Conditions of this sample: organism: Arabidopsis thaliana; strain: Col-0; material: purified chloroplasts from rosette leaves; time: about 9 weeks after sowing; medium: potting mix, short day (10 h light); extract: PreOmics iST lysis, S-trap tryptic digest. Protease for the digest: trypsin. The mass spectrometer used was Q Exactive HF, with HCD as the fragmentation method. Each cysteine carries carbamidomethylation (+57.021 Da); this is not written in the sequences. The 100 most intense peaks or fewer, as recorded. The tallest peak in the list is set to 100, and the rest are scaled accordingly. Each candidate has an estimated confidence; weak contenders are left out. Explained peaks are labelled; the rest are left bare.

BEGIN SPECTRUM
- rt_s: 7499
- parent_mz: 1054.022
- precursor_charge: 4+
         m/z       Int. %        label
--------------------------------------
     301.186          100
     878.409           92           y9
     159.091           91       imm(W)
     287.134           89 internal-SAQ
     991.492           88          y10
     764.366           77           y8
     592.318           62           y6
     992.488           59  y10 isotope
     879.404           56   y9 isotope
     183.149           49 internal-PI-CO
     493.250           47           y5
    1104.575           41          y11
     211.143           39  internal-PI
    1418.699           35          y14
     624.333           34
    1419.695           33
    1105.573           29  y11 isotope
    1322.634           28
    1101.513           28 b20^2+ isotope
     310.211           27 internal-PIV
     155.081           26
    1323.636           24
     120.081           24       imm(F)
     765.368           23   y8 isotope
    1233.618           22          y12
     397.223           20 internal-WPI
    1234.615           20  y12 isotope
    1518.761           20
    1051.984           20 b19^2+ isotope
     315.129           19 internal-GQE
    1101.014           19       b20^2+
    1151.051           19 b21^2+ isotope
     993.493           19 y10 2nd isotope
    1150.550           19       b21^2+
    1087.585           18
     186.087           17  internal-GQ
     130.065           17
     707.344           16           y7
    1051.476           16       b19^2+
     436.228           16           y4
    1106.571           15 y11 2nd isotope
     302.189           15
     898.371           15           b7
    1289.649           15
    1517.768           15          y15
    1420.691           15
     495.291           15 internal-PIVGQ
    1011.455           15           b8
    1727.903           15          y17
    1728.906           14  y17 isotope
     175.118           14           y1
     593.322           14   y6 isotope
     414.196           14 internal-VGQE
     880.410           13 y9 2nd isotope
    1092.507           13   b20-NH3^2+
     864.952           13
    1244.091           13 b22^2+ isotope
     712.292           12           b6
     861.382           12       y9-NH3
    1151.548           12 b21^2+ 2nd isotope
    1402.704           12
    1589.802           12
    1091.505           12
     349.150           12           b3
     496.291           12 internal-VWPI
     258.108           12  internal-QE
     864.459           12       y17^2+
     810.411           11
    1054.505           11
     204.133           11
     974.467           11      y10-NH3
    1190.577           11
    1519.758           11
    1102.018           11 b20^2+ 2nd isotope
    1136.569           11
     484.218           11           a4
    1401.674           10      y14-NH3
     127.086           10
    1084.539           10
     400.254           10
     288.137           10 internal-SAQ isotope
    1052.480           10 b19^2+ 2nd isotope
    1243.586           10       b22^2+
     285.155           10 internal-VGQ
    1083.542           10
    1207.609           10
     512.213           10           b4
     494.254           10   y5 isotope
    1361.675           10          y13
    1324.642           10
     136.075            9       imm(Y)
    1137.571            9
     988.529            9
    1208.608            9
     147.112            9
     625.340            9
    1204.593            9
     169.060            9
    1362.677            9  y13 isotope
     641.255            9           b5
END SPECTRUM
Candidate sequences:
* FSNYEAWLSDPTHIGPSAQVVWPIVGQEILNGDVGGGFR: 0.99
Modifications: none
Chemical formula: C193H282N50O57
Matched intensity: 73%
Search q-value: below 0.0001
Probable co-eluting peptide: GPIENLFDHLADPVANNAWSYATNFVPGK (3+), giving 147.112: y1, 155.081: b2, 204.133: y2, 301.186: y3, 400.254: y4, 624.333: b6, 1083.542: y10, 1136.569: b10, 1207.609: b11, 1322.634: b12, 1419.695: b13, 1518.761: b14